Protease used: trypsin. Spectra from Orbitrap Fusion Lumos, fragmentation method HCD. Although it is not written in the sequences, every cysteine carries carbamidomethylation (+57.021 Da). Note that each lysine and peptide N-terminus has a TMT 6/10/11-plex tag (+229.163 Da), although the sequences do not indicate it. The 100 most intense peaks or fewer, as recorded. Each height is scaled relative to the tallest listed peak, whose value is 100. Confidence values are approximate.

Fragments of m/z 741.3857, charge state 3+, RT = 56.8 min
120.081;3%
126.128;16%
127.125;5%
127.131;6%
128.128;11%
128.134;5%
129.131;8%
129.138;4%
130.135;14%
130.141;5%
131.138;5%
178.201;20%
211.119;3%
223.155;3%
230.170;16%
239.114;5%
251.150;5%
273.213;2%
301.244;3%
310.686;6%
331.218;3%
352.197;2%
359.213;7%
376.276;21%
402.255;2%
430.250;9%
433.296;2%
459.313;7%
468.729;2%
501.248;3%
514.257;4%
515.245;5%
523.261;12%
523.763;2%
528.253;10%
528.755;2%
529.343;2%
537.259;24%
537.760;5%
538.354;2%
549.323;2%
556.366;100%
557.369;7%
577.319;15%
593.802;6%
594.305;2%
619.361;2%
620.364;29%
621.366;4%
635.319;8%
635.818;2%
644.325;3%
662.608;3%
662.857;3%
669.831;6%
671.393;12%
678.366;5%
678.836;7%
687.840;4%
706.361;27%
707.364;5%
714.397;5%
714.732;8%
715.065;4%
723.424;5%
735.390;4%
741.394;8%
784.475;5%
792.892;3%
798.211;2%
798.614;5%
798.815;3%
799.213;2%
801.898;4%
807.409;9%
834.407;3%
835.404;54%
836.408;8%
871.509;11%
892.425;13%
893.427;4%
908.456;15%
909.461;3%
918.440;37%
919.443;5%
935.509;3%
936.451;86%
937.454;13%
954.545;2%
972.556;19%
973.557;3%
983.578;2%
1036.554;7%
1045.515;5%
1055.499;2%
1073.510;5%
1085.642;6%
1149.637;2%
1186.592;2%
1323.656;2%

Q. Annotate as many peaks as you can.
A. y1 376.276 | y3 620.364 | y3 2+ 310.686 | y4 735.390 | y6 935.509 | y7 1036.554 | y8 1149.637 | b1 359.213 | b2 430.250 | b3 577.319 | b4 706.361 | b5 835.404 | b6 936.451 | b7 1073.510 | b7 2+ 537.259 | b8 1186.592 | b8 2+ 593.802 | b9 2+ 644.325 | b10 2+ 687.840 | b12 2+ 801.898 | y2-CH4SO 459.313 | y3-CH4SO 556.366 | y4-CH4SO 671.393 | y5-CH4SO 784.475 | y6-CH4SO 871.509 | y7-CH4SO 972.556 | y8-CH4SO 1085.642 | b6-H2O 918.440 | b7-H2O 1055.499 | b7-H2O 2+ 528.253 | b9-H2O 2+ 635.319 | b10-H2O 2+ 678.836 | b12-H2O 2+ 792.892 | a1 331.218 | a2 402.255 | a3 549.323 | a4 678.366 | a5 807.409 | a6 908.456 | a7 1045.515 | int. TH-CO 211.119 | int. HL-CO 223.155 | int. TH 239.114 | int. HL 251.150 | int. THL 352.197 | Imm-F 120.081 | whole tag 230.170 | reporter 126.128 | reporter 127.125 | reporter 127.131 | reporter 128.128 | reporter 128.134 | reporter 129.131 | reporter 129.138 | reporter 130.135 | reporter 130.141 | reporter 131.138 | b7-H2O 2+ isotope 528.755 | b7 2+ isotope 537.760 | y3-CH4SO isotope 557.369 | b8 2+ isotope 594.305 | y3 isotope 621.366 | b9-H2O 2+ isotope 635.818 | b4 isotope 707.364 | b5 isotope 836.408 | a6 isotope 909.461 | b6-H2O isotope 919.443 | b6 isotope 937.454 | y7-CH4SO isotope 973.557

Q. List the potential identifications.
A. EAFEETHLTSLDPM(ox)K
Est. probability: 99%

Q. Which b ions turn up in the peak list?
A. b1, b2, b3, b4, b5, b6, b7, b8, b9, b10 and b12.

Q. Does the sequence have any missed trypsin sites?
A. None present.

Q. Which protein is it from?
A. Pyridoxine-5'-phosphate oxidase (Pnpo, Q91XF0), residues 46 to 60.